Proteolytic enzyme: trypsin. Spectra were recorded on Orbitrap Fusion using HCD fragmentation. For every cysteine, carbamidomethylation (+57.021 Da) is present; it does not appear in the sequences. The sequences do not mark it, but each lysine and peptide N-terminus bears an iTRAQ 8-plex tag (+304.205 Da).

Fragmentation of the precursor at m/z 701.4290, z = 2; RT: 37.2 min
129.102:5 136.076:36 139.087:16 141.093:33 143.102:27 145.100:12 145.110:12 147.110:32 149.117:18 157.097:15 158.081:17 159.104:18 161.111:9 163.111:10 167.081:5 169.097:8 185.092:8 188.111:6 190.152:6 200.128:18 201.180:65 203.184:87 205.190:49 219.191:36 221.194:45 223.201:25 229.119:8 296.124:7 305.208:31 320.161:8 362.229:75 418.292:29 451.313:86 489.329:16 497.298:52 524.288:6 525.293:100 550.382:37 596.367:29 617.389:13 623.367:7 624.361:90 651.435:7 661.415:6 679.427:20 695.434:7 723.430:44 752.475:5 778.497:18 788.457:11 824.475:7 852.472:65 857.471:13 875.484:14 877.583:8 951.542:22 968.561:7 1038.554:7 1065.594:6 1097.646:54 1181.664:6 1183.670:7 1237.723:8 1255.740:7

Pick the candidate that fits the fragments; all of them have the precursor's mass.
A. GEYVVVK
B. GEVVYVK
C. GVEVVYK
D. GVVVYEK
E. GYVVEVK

Best fit: E
How many b and y ions does each candidate match? 5 for A, 5 for B, 3 for C, 3 for D and 10 for E.

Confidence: firm
Marked peaks: imm. Y 136.076; internal-VE 229.119; b(1) 362.229; y(1) 451.313; a(2) 497.298; b(2) 525.293; y(2) 550.382; a(3) 596.367; b(3) 624.361; y(3)-H2O 661.415; y(3) 679.427; a(4) 695.434; b(4) 723.430; y(4) 778.497; a(5) 824.475; b(5) 852.472; b(6) 951.542